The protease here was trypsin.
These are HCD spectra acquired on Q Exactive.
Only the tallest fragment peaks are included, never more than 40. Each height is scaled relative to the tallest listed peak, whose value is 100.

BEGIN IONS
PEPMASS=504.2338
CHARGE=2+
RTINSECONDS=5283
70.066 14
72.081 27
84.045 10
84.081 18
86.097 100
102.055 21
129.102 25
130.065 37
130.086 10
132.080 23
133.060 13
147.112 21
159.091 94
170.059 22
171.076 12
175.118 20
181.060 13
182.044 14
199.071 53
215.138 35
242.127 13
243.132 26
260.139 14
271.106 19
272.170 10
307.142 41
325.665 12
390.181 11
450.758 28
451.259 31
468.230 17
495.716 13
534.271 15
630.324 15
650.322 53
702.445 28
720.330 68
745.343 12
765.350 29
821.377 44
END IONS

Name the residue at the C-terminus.
K, lysine.

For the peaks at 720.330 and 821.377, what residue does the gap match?
Peak-to-peak difference 101.047; matches threonine (T), residue mass 101.048.

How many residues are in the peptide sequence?
It contains 8 residues.

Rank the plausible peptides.
WTGENIC[+57.0215]K [99%]

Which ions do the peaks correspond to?
ion	m/z
Imm-E-H2O	84.045
Imm-K-NH3	84.081
Imm-L/I	86.097
Imm-E	102.055
y(1)-H2O	129.102
y(1)-NH3	130.086
y(1)	147.112
Imm-W	159.091
a(2)	260.139
y(2)	307.142
p-NH3(2+)	495.716
y(4)	534.271
y(6)	720.330
y(7)	821.377

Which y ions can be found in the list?
y1, y2, y4, y6 and y7.

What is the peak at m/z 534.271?
The signal at m/z 534.271 is annotated y(4): the last 4 residues (NICK), charge 1+.